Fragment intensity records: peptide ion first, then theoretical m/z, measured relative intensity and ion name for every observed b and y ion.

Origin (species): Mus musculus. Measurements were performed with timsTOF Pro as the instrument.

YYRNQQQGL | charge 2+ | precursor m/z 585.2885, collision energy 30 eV
(317.182, 23%) "y3"
(327.134, 32%) "b2"
(445.241, 17%) "y4"
(483.235, 31%) "b3"
(573.299, 23%) "y5"
(597.278, 39%) "b4"
(687.342, 16%) "y6"
(725.337, 91%) "b5"
(843.443, 29%) "y7"
(853.395, 100%) "b6"
(981.454, 30%) "b7"
(1006.506, 7%) "y8"
(1038.475, 23%) "b8"

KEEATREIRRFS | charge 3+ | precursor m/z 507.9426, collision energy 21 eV
(339.706, 74%) "y5²⁺"
(409.219, 53%) "y3"
(458.225, 84%) "b4"
(568.320, 77%) "y9²⁺"
(632.841, 46%) "y10²⁺"
(697.363, 100%) "y11²⁺"
(844.416, 74%) "b7"

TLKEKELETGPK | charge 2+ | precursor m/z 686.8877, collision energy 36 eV
(402.235, 69%) "y4"
(472.277, 91%) "b4"
(644.361, 100%) "y6"
(729.414, 91%) "b6"
(773.404, 84%) "y7"
(901.499, 12%) "y8"
(971.541, 69%) "b8"
(1030.542, 73%) "y9"
(1072.589, 72%) "b9"

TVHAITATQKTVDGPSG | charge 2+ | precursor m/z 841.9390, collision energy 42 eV
(317.146, 51%) "y4"
(338.182, 100%) "b3"
(409.219, 81%) "b4"
(432.173, 52%) "y5"
(522.303, 78%) "b5"
(531.241, 47%) "y6"
(623.351, 65%) "b6"
(632.289, 43%) "y7"
(694.388, 72%) "b7"
(760.384, 38%) "y8"
(795.436, 42%) "b8"
(888.442, 24%) "y9"
(923.495, 15%) "b9"
(989.490, 97%) "y10"
(1051.589, 33%) "b10"
(1060.527, 17%) "y11"

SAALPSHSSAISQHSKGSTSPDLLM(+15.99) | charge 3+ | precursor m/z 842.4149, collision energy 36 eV
(343.198, 79%) "b4"
(604.301, 63%) "y5"
(751.373, 96%) "b8"
(844.420, 31%) "y16²⁺"
(936.434, 45%) "y9"
(1067.512, 83%) "b22²⁺"
(1092.024, 100%) "y21²⁺"

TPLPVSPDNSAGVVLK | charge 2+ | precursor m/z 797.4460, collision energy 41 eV
(312.192, 75%) "b3"
(359.265, 57%) "y3"
(409.245, 55%) "b4"
(508.313, 93%) "b5"
(595.345, 61%) "b6"
(673.424, 35%) "y7"
(902.494, 64%) "y9"
(999.547, 74%) "y10"
(1079.537, 29%) "b11"
(1086.579, 100%) "y11"

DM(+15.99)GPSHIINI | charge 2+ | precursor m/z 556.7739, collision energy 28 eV
(320.091, 14%) "b3"
(359.229, 14%) "y3"
(472.313, 6%) "y4"
(504.176, 5%) "b5"
(609.372, 5%) "y5"
(641.235, 24%) "b6"
(696.404, 7%) "y6"
(754.319, 59%) "b7"
(793.457, 10%) "y7"
(850.478, 78%) "y8"
(867.403, 100%) "b8"
(981.446, 37%) "b9"
(997.514, 2%) "y9"

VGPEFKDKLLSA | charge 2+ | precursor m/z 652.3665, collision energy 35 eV
(383.193, 75%) "b4"
(403.255, 71%) "y4"
(530.261, 74%) "b5"
(531.350, 40%) "y5"
(773.383, 100%) "b7"
(774.472, 60%) "y7"
(901.478, 30%) "b8"
(921.540, 59%) "y8"
(1014.562, 69%) "b9"

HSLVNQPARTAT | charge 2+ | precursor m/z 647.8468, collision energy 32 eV
(437.251, 81%) "b4"
(448.251, 67%) "y4"
(616.341, 100%) "y6"
(679.352, 98%) "b6"
(744.400, 87%) "y7"
(858.443, 41%) "y8"
(957.511, 83%) "y9"
(1070.595, 59%) "y10"

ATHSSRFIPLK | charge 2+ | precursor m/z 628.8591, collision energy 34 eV
(357.250, 100%) "y3"
(397.183, 16%) "b4"
(470.334, 12%) "y4"
(484.215, 14%) "b5"
(640.316, 13%) "b6"
(787.385, 26%) "b7"
(860.535, 26%) "y7"
(900.469, 34%) "b8"
(947.567, 34%) "y8"
(1084.626, 24%) "y9"

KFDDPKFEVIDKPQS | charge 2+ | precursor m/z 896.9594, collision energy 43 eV
(331.161, 56%) "y3"
(391.198, 10%) "b3"
(459.256, 57%) "y4"
(506.225, 67%) "b4"
(574.283, 74%) "y5"
(603.277, 100%) "b5"
(687.367, 41%) "y6"
(731.372, 50%) "b6"
(786.436, 43%) "y7"
(878.441, 53%) "b7"
(915.478, 27%) "y8"
(1062.547, 38%) "y9"

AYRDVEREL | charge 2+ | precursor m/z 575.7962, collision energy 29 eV
(391.209, 100%) "b3"
(417.246, 47%) "y3"
(506.236, 72%) "b4"
(546.288, 75%) "y4"
(605.304, 51%) "b5"
(645.357, 50%) "y5"
(734.347, 39%) "b6"
(760.384, 71%) "y6"